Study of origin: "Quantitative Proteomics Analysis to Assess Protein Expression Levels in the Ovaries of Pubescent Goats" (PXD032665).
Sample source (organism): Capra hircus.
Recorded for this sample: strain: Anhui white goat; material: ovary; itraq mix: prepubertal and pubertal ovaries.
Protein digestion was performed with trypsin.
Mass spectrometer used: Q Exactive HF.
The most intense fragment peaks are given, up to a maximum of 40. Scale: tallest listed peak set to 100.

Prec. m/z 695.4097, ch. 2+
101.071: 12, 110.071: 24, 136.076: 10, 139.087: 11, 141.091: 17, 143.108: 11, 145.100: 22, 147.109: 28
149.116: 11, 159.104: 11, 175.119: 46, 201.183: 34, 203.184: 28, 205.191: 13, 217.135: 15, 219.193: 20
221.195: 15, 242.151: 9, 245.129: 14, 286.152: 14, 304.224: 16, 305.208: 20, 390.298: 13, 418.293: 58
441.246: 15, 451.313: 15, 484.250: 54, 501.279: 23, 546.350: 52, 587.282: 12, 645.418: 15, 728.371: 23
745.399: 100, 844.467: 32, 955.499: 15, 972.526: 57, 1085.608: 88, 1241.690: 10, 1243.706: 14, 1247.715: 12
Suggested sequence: [+304.2054]-IQVPFPTQR [secure, 99%]
Mods: an iTRAQ 8-plex tag on the N-terminus
Molecular formula: C57[13C]7H104N17[15N]O16
Calculated mass: 1388.8083 Da
Precursor mass error: -2.5 ppm
Matched intensity: 54%
Bond coverage: 5 of 8
Peak labels: 175.12 [y1 +R], 501.28 [y4 +PTQ], 745.40 [y6 +PF], 844.47 [y7 +V], 972.53 [y8 +Q], 418.29 [b1 +[+304.2054]-I], 546.35 [b2 +Q], 645.42 [b3 +V], 286.15 [y2-NH3], 484.25 [y4-NH3], 728.37 [y6-NH3], 955.50 [y8-NH3], 390.30 [a1], 217.14 [internal PF-CO], 245.13 [internal PF], 101.07 [Imm-Q]